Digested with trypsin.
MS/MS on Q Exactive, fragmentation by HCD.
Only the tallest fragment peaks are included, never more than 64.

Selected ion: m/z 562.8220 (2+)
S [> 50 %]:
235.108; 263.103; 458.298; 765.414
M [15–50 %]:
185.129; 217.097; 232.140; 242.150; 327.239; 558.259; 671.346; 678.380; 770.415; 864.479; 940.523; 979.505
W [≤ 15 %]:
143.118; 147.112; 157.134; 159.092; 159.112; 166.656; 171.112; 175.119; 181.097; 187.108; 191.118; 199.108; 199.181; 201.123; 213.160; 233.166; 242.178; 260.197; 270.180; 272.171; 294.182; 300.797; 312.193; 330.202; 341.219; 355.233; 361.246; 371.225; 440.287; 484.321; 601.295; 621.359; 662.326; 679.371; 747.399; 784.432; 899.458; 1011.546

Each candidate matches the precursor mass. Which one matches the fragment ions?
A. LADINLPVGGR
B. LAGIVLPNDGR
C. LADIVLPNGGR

Best fit: B
Count the b and y ions that match: 5 for A, 10 for B and 5 for C.

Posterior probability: 0.90
Fragment annotation:
- a2, 157.13
- y1, 175.12
- b2, 185.13
- y2, 232.14
- b3, 242.15
- int GIV, 270.18
- a4, 327.24
- int AGIV, 341.22
- b4, 355.23
- y5, 558.26
- y6, 671.35
- y7, 770.42
- y9, 940.52
- y10, 1011.55
Probably co-isolated: FDVSGYPTIK [z=2] - y1 147.11, y2 260.20, b2 263.10, y3 361.25, y4 458.30, y5 621.36, y6 678.38, y7 765.41, y8 864.48, y9 979.51